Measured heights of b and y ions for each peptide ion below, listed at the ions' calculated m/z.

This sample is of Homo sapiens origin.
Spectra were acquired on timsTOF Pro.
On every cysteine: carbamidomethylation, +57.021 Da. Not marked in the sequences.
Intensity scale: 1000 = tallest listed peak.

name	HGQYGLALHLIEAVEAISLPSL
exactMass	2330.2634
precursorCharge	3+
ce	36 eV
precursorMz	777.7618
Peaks
x=316.187, intensity=620, ann=y3;
x=429.271, intensity=649, ann=y4;
x=486.210, intensity=283, ann=b4;
x=489.251, intensity=332, ann=b9++;
x=545.793, intensity=625, ann=b10++;
x=602.335, intensity=649, ann=b11++;
x=666.857, intensity=502, ann=b12++;
x=702.375, intensity=542, ann=b13++;
x=727.352, intensity=93, ann=b7;
x=751.909, intensity=649, ann=b14++;
x=816.431, intensity=659, ann=b15++;
x=840.436, intensity=263, ann=b8;
x=851.949, intensity=1000, ann=b16++;
x=908.491, intensity=385, ann=b17++;
x=952.007, intensity=249, ann=b18++;
x=977.495, intensity=317, ann=b9;
x=1008.549, intensity=375, ann=b19++;
x=1097.609, intensity=44, ann=y21++

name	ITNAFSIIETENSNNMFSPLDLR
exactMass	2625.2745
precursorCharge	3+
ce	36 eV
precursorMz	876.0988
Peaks
x=547.287, intensity=673, ann=b5;
x=613.367, intensity=1000, ann=y5;
x=634.320, intensity=1000, ann=b6;
x=700.399, intensity=937, ann=y6;
x=847.467, intensity=864, ann=y7;
x=1206.579, intensity=409, ann=y21++;
x=1219.620, intensity=446, ann=b11;
x=1333.663, intensity=82, ann=b12

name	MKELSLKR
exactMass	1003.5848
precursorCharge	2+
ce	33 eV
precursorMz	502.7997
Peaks
x=303.214, intensity=808, ann=y2;
x=389.185, intensity=332, ann=b3;
x=502.269, intensity=604, ann=b4;
x=503.330, intensity=305, ann=y4;
x=616.414, intensity=465, ann=y5;
x=745.457, intensity=1000, ann=y6;
x=873.552, intensity=369, ann=y7

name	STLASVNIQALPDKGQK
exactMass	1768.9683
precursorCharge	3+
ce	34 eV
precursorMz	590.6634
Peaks
x=230.648, intensity=526, ann=y4++;
x=460.288, intensity=676, ann=y4;
x=575.315, intensity=393, ann=y5;
x=672.367, intensity=1000, ann=y6;
x=673.352, intensity=555, ann=b7;
x=699.391, intensity=699, ann=y13++;
x=734.910, intensity=711, ann=y14++;
x=748.409, intensity=503, ann=b15++;
x=785.452, intensity=491, ann=y7;
x=786.436, intensity=387, ann=b8;
x=791.452, intensity=185, ann=y15++;
x=856.489, intensity=301, ann=y8;
x=984.547, intensity=347, ann=y9;
x=985.531, intensity=347, ann=b10;
x=1097.631, intensity=382, ann=y10;
x=1098.615, intensity=277, ann=b11